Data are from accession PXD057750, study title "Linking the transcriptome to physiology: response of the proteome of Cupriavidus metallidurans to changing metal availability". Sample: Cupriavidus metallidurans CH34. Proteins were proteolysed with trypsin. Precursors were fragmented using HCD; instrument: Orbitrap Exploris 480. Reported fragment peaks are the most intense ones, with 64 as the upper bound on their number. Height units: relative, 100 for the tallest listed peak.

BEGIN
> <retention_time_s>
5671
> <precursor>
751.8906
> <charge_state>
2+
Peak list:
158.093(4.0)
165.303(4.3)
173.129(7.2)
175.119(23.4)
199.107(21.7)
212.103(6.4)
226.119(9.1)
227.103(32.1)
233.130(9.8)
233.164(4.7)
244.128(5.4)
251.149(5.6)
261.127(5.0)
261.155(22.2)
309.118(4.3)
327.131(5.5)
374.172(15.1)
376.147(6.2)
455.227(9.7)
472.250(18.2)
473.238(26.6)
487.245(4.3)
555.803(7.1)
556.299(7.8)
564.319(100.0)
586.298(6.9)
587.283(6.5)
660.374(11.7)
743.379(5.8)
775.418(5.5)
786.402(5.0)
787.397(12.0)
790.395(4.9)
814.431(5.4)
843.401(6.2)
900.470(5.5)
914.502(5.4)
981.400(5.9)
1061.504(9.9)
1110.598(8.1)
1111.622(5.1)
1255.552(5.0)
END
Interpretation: PYDPVRDFAPVAR (almost certain, 99%)
Modified residues: none
Calculated monoisotopic mass: 1501.7678 Da
Error: -0.7 ppm
Share of listed intensity explained: 43%
Backbone bonds with an ion: 6 of 12
Protein: Extra-cytoplasmic solute receptor (bug, Q1LCB1)
Protein positions: 108-120
Species: Cupriavidus metallidurans
Measured neutral mass: 1501.767 Da
Identified fragments: y1-NH3 at 158.093, y1 at 175.119, a2 at 233.130, b2 at 261.127, b3 at 376.147, y10-NH3^2 at 555.803, y10^2 at 564.319, y6 at 660.374, parent-NH3^2 at 743.379, y7 at 775.418, b7 at 843.401, y8-NH3 at 914.502, b9 at 1061.504, y10-NH3 at 1110.598